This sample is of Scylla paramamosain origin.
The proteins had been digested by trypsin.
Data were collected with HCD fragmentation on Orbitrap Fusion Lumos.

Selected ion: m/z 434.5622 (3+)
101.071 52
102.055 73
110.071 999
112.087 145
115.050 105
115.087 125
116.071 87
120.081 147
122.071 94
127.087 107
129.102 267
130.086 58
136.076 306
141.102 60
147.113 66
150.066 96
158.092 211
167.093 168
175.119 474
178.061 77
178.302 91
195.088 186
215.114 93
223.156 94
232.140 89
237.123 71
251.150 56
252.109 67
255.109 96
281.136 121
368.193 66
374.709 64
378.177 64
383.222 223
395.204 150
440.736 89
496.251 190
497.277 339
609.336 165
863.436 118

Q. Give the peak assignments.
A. {"y1 +R": 175.12, "y2 +G": 232.14, "y3 +Y": 395.20, "y4 +T": 496.25, "y5 +L": 609.34, "y6++ +R": 383.22, "y7++ +D": 440.74, "y8++ +L": 497.28, "b2 +GG": 115.05, "y1-NH3": 158.09, "y2-NH3": 215.11, "y3-NH3": 378.18, "y6-NH3++": 374.71, "y7-NH3": 863.44, "int GH-CO": 167.09, "int GH": 195.09, "int HL-CO": 223.16, "int HL": 251.15, "int GGH": 252.11, "immonium H": 110.07, "immonium R-NH3": 112.09, "immonium Y": 136.08}

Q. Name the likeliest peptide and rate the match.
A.
1. GGGHLDRLTYGR	0.99

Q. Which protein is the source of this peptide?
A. Hemocytin (O3P69_017069, A0AAW0TU39), residues 2611 to 2622.

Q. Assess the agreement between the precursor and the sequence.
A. m/z calculated: 434.5618. Resulting error: +0.9 ppm.

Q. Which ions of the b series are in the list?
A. b2.

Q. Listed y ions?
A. y1, y2, y3, y4, y5, y6, y7 and y8.